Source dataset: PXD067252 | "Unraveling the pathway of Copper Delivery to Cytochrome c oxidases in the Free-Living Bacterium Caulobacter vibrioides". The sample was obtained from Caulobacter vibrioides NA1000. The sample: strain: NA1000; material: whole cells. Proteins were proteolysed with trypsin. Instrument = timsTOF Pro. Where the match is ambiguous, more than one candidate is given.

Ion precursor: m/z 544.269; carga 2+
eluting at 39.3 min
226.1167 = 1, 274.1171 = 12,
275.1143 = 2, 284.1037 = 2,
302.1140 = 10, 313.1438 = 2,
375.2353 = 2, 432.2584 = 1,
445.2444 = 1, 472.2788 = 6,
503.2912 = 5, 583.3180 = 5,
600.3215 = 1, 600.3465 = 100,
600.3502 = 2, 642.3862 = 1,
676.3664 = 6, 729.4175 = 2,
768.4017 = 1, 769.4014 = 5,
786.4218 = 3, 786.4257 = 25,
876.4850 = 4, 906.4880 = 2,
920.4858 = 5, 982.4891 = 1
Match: DWWPQSLR (firm)
Modifications: none; Molecular formula: C51H70N14O13; Monoisotopic mass: 1086.5247 Da; Explained intensity: 80%; Bond coverage: 4 of 7; Protein match: Catalase-peroxidase (katG, O31066); Location: 25-32; Organism: Caulobacter vibrioides; Precursor neutral mass: 1086.523 Da; Order taken from the database: D1-W2, S6-R8
What each peak is: internal PQ at 226.1167; a2 at 274.1171; b2-18 at 284.1037; b2 at 302.1140; y3 at 375.2353; y4 at 503.2912; y5-17 at 583.3180; y5 at 600.3465; y6-17 at 769.4014; y6 at 786.4257